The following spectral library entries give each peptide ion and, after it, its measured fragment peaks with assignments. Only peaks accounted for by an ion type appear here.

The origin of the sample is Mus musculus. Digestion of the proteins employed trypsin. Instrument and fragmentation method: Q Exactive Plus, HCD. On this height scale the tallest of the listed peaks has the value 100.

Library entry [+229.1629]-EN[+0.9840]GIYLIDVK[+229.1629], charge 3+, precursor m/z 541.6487
102.055; 3.7 <imm. E> | 136.075; 100.0 <imm. Y>
201.122; 5.5 <int. ID-CO> | 229.117; 7.6 <int. ID>
230.169; 40.9 <cleaved tag> | 359.211; 14.0 <b1>
376.274; 77.8 <y1> | 474.238; 63.3 <b2>
475.342; 67.7 <y2> | 531.259; 28.7 <b3>
590.368; 77.1 <y3> | 616.347; 24.3 <a4>
644.342; 69.1 <b4> | 703.451; 21.6 <y4>
779.410; 16.5 <a5> | 807.404; 69.4 <b5>
892.493; 6.9 <a6> | 920.488; 20.9 <b6>
Confidence: confident